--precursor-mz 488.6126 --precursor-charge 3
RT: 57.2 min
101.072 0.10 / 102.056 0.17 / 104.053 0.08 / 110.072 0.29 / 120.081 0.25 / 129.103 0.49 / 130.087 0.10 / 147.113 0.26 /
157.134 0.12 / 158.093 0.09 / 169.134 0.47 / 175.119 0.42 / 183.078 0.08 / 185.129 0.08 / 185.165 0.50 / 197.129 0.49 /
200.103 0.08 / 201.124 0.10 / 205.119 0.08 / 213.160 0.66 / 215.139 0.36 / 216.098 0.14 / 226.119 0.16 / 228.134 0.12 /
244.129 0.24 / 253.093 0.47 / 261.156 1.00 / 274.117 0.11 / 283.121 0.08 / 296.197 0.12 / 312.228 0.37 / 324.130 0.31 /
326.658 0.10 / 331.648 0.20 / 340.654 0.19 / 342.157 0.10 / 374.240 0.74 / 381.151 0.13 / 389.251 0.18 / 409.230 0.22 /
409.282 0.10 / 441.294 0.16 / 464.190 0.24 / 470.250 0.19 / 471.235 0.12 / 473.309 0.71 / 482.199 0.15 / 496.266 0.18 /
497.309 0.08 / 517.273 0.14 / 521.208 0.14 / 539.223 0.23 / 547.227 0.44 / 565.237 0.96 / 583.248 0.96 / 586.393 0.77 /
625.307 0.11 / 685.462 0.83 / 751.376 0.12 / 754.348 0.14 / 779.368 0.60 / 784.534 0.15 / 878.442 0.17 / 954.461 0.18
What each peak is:
147.11: y1 +K
261.16: y2 +N
374.24: y3 +I
473.31: y4 +V
586.39: y5 +L
685.46: y6 +V
784.53: y7 +V
441.29: y8^2+ +P
253.09: b2 +DH
324.13: b3 +A
381.15: b4 +G
482.20: b5 +T
583.25: b6 +T
340.65: b7^2+ +P
779.37: b8 +V
878.44: b9 +V
496.27: b10^2+ +L
129.10: y1-H2O
130.09: y1-NH3
244.13: y2-NH3
464.19: b5-H2O
565.24: b6-H2O
283.12: b6-H2O^2+
331.65: b7-H2O^2+
751.38: a8
169.13: int. PV-CO
185.17: int. VL-CO
197.13: int. PV
213.16: int. VL
228.13: int. IN
296.20: int. PVV
312.23: int. VVL
409.28: int. PVVL
110.07: imm. H
Best hit: DHAGTTPVVLVINK (0.99)
Formula: C65H110N18O20 | Monoisotopic mass: 1462.8144 Da | Matched intensity: 73% | Backbone bonds with an ion: 12 of 13 | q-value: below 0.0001 | From protein: GTPase Era (era, A1AZ38) | Position in protein: 112-125 | Organism: Paracoccus denitrificans | Neutral mass: 1462.816 Da | Residues the ladder does not order: D1-H2
Likely co-fragmented peptide: ELIAQGFHVTVEESPHR/4 at m/z 488.00, with y1 175.12, y3 409.23, y5 625.31, y6 754.35, y8 954.46

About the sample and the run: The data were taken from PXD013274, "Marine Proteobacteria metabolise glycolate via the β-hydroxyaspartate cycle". organism=Paracoccus denitrificans PD1222. Proteolytic enzyme: trypsin. Measured on Q Exactive.